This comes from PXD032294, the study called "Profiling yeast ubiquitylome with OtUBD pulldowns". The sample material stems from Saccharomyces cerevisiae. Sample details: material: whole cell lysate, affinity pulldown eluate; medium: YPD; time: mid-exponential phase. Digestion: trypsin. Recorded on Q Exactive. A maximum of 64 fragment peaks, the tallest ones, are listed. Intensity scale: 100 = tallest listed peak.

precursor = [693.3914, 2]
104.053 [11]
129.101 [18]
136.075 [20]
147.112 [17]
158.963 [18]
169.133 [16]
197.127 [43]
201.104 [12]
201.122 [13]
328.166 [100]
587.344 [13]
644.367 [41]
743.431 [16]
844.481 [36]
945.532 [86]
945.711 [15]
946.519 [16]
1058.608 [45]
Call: MPVITTVGGAQAIK
Probability: 0.99
Not ruled out: none in contention
Modifications: none | Elemental formula: C61H108N16O18S | Theoretical neutral mass: 1384.7748 Da | Bonds covered: 7 of 13 | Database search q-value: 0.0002 | Species: Saccharomyces cerevisiae | Measured neutral mass: 1384.768 Da | Order taken from the database: M1-V3, G9-I13
Annotation: b3 (328.166), y10 (945.532), y11 (1058.608), internal PV (197.127), y7 (644.367), y9 (844.481), y1-H2O (129.101), y1 (147.112), y8 (743.431), internal PV-CO (169.133), y6 (587.344), internal TV (201.122), a2 (201.104), immonium M (104.053)